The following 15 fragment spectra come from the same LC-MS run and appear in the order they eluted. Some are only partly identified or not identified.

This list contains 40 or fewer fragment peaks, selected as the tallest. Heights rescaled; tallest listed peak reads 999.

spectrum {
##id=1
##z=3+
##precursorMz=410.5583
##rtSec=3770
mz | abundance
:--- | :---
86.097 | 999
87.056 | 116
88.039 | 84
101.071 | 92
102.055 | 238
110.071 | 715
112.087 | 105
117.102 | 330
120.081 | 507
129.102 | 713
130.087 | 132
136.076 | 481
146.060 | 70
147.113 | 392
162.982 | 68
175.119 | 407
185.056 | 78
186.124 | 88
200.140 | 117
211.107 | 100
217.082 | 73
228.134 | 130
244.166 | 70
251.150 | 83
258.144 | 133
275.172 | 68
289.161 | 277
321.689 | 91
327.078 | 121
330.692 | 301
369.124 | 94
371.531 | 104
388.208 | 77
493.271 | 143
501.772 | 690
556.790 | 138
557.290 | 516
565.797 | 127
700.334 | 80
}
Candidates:
1. VQNLDETVRR, probability 99%
Modifications: none | Monoisotopic mass: 1228.6524 Da | Cleavages seen: 5 of 9
Peaks accounted for: y1 at 175.119, y5(2+) at 330.692, y6(2+) at 388.208, y8(2+) at 501.772, y9(2+) at 565.797, b2 at 228.134, y5-H2O(2+) at 321.689, y9-H2O(2+) at 556.790, y9-NH3(2+) at 557.290, b2-NH3 at 211.107, a2 at 200.140, imm(L/I) at 86.097, imm(N) at 87.056, imm(D) at 88.039, imm(Q) at 101.071, imm(E) at 102.055, imm(R-NH3) at 112.087

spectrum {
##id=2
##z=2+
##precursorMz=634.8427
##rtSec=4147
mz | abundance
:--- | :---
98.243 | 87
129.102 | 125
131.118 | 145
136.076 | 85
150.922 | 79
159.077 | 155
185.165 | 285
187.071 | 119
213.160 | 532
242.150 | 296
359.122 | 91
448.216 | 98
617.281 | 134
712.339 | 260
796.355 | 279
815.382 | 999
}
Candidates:
1. VIIQPTPNC(+57.02)AR, probability 90%
Modifications: carbamidomethylation on C9 | Monoisotopic mass: 1267.6707 Da | Cleavages seen: 3 of 10
Peaks accounted for: y5 at 617.281, y7 at 815.382, b2 at 213.160, a2 at 185.165, internal IQ at 242.150

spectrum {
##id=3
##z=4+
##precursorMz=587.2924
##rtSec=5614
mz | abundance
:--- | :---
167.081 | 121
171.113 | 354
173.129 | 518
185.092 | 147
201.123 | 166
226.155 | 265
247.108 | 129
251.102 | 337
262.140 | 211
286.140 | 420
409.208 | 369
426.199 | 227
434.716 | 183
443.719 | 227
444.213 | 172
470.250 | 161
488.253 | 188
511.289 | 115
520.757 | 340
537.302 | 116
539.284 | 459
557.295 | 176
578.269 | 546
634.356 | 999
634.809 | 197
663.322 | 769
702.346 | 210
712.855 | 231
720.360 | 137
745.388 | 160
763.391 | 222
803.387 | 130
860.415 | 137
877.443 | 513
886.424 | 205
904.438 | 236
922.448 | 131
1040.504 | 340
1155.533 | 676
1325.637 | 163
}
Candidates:
1. EGKEIYTTVGIDYNEPKFDK, probability 99%
Modifications: none | Monoisotopic mass: 2345.1427 Da | Cleavages seen: 14 of 19
Peaks accounted for: y2 at 262.140, y3 at 409.208, y4 at 537.302, y5 at 634.356, y6 at 763.391, y7 at 877.443, y8 at 1040.504, y8(2+) at 520.757, y9 at 1155.533, y9(2+) at 578.269, y10(2+) at 634.809, y11 at 1325.637, y11(2+) at 663.322, y12(2+) at 712.855, b4 at 444.213, b5 at 557.295, b6 at 720.360, b8 at 922.448, y6-H2O at 745.388, y7-NH3 at 860.415, y15-H2O(2+) at 886.424, b4-H2O at 426.199, b5-H2O at 539.284, b6-H2O at 702.346, b7-H2O at 803.387, b8-H2O at 904.438, internal GI at 171.113, internal TV-CO at 173.129, internal TV at 201.123, internal PK at 226.155, internal GID at 286.140, internal PKFD at 488.253

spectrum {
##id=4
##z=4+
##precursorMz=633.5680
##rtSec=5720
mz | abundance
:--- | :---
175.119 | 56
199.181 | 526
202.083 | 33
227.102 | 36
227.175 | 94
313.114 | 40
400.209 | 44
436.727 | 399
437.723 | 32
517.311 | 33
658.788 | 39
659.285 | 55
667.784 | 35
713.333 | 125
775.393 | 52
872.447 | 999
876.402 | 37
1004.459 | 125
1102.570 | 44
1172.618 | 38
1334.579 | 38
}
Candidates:
1. LIGWRPTDYQENSVPEEVKDR, probability 90%
Modifications: none | Monoisotopic mass: 2530.2452 Da | Cleavages seen: 6 of 20
Peaks accounted for: y1 at 175.119, y4 at 517.311, y6 at 775.393, y7 at 872.447, y7(2+) at 436.727, b2 at 227.175, b9 at 1102.570, a2 at 199.181, internal NS at 202.083, internal PE at 227.102, internal GWR at 400.209

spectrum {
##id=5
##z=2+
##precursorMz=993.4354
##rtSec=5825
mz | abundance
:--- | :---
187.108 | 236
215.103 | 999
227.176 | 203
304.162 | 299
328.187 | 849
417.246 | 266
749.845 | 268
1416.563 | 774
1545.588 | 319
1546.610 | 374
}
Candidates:
1. DVILEDDDTEC(+57.02)TYIER, probability 90%
Modifications: carbamidomethylation on C11 | Monoisotopic mass: 1984.8572 Da | Cleavages seen: 5 of 15
Peaks accounted for: y2 at 304.162, y3 at 417.246, y11 at 1416.563, b2 at 215.103, b3 at 328.187, a2 at 187.108, internal IL at 227.176

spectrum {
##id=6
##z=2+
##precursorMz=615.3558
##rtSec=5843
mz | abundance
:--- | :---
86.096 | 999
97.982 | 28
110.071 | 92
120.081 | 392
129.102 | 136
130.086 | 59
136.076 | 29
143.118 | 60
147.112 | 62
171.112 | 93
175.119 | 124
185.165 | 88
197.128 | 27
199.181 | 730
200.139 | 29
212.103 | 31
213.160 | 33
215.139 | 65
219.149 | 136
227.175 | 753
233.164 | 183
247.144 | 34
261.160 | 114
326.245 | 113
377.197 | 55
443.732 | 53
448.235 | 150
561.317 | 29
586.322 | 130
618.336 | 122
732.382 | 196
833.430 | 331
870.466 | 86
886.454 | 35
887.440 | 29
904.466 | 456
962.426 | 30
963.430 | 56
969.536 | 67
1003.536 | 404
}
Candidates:
1. LLVATNGIAAMR, probability 99%
Modifications: none | Monoisotopic mass: 1228.6962 Da | Cleavages seen: 9 of 11
Peaks accounted for: y1 at 175.119, y3 at 377.197, y4 at 448.235, y5 at 561.317, y6 at 618.336, y7 at 732.382, y8 at 833.430, y9 at 904.466, y10 at 1003.536, b2 at 227.175, b3 at 326.245, y9-H2O at 886.454, y9-NH3 at 887.440, y9-H2O(2+) at 443.732, a2 at 199.181, internal VA-CO at 143.118, internal VA at 171.112, internal LV-CO at 185.165, internal LV at 213.160, imm(L/I) at 86.096

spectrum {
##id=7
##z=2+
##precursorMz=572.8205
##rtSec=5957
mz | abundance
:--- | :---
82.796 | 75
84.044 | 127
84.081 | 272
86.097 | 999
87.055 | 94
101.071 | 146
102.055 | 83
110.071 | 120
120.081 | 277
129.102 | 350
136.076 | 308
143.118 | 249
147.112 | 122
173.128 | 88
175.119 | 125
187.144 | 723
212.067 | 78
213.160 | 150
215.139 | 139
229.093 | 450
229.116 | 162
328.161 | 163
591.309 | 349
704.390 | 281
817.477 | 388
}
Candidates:
1. NNVLLSLSER, probability 99%
Modifications: none | Monoisotopic mass: 1143.6248 Da | Cleavages seen: 5 of 9
Peaks accounted for: y1 at 175.119, y5 at 591.309, y6 at 704.390, y7 at 817.477, b2 at 229.093, b3 at 328.161, b2-NH3 at 212.067, a1 at 87.055, internal VL at 213.160, imm(E-H2O) at 84.044, imm(L/I) at 86.097, imm(E) at 102.055

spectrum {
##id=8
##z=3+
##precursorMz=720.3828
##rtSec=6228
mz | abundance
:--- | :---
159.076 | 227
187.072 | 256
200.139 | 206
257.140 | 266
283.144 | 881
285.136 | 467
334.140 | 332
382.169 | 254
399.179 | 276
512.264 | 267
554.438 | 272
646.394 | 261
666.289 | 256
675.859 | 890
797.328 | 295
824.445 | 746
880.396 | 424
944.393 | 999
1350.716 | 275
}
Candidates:
1. HFNIPSLPAAQEAHSVALTR, probability 90%
Modifications: none | Monoisotopic mass: 2158.1283 Da | Cleavages seen: 5 of 19
Peaks accounted for: y6 at 646.394, y13 at 1350.716, y13(2+) at 675.859, y16(2+) at 824.445, b2 at 285.136, b3 at 399.179, b4 at 512.264, a2 at 257.140

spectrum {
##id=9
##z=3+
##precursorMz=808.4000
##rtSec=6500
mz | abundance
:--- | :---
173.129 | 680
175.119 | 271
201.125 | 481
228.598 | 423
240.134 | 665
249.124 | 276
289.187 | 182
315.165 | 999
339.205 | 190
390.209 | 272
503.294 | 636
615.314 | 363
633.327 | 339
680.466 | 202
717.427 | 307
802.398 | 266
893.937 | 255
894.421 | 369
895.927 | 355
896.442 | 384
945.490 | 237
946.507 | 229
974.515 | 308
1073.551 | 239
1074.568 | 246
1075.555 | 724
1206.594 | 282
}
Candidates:
1. EFEKVPATWEMTAEEKLDAAK, probability 90%
Modifications: none | Monoisotopic mass: 2422.1726 Da | Cleavages seen: 5 of 20
Peaks accounted for: y3 at 289.187, y9 at 974.515, y10 at 1075.555, y11 at 1206.594, y16(2+) at 895.927, b5 at 633.327, y2-NH3 at 201.125, b5-H2O at 615.314, a2 at 249.124, parent-H2O(3+) at 802.398

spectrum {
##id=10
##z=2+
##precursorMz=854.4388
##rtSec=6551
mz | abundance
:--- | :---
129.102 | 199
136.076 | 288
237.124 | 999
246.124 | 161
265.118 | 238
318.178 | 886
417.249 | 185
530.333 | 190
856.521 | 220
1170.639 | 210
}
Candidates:
1. TYSWENAQVVLVGNK, probability 90%
Modifications: none | Monoisotopic mass: 1706.8628 Da | Cleavages seen: 6 of 14
Peaks accounted for: y3 at 318.178, y4 at 417.249, y5 at 530.333, y8 at 856.521, y11 at 1170.639, b2 at 265.118, y1-H2O at 129.102, a2 at 237.124, imm(Y) at 136.076

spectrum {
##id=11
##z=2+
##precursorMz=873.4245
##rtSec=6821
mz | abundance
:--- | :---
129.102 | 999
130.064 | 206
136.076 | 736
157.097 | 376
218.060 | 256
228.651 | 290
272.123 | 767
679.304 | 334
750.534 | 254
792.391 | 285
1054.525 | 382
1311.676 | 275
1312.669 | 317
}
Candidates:
1. GVDYSGLYVLC(+57.02)GSVEK, probability 90%
Modifications: carbamidomethylation on C11 | Monoisotopic mass: 1744.8342 Da | Cleavages seen: 6 of 15
Peaks accounted for: y6 at 679.304, y7 at 792.391, y9 at 1054.525, y12 at 1311.676, b2 at 157.097, b3 at 272.123, a2 at 129.102, internal C(+57.02)G at 218.060, imm(Y) at 136.076, y12 M+1 at 1312.669

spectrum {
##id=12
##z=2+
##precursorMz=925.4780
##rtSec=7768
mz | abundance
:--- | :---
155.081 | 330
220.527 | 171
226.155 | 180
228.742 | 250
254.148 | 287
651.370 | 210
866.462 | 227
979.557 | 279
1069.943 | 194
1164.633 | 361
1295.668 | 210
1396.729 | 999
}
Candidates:
1. AEPGVTMGQLSQYLISR, probability 90%
Modifications: none | Monoisotopic mass: 1848.9404 Da | Cleavages seen: 6 of 16
Peaks accounted for: y5 at 651.370, y7 at 866.462, y8 at 979.557, y10 at 1164.633, y11 at 1295.668, y12 at 1396.729, internal PG at 155.081, internal PGV at 254.148

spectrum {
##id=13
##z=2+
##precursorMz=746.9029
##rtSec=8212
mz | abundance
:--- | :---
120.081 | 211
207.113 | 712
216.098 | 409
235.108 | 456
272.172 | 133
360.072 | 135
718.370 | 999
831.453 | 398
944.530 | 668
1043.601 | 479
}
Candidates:
1. SFSQVLLPWYPR, probability 99%
Modifications: none | Monoisotopic mass: 1491.7874 Da | Cleavages seen: 6 of 11
Peaks accounted for: y2 at 272.172, y5 at 718.370, y6 at 831.453, y7 at 944.530, y8 at 1043.601, b2 at 235.108, a2 at 207.113, internal SQ at 216.098, imm(F) at 120.081

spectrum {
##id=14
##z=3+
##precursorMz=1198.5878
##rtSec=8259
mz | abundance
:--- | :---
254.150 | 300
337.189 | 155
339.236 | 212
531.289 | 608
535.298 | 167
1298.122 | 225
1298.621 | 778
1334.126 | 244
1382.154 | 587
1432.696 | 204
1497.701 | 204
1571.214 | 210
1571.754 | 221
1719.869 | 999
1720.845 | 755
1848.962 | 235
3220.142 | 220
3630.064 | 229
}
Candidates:
1. VGPLSFETPAPGEMAFDKPYSEATAQLIDQEVR, probability 60%
Peaks accounted for: y4 at 531.289, y15 at 1719.869, y23(2+) at 1298.122, y25(2+) at 1382.154, y26(2+) at 1432.696, b3 at 254.150

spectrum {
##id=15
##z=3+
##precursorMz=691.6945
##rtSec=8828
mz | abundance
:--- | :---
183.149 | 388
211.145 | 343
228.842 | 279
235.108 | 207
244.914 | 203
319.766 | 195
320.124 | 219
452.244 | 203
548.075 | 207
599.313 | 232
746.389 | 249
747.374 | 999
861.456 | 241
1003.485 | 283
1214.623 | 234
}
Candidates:
1. LADKDGFIPLEQFFAYAK, probability 90%
Modifications: none | Monoisotopic mass: 2072.0619 Da | Cleavages seen: 5 of 17
Peaks accounted for: y4 at 452.244, y5 at 599.313, y6 at 746.389, y8 at 1003.485, b7 at 747.374, internal IP-CO at 183.149, internal IP at 211.145, internal AY at 235.108, internal DGF at 320.124

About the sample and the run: The sample derives from Caenorhabditis elegans. Experimental condition: material: whole animals, neuronal proteins labelled by TurboID; genotype: pan-neuronal pkc-1(A160E) gain of function; pan-neuronal TurboID; time: young adult; extract: streptavidin-enriched proteins, total peptides. The proteins underwent trypsin digestion. The spectra come from Q Exactive HF, and fragmentation was by HCD.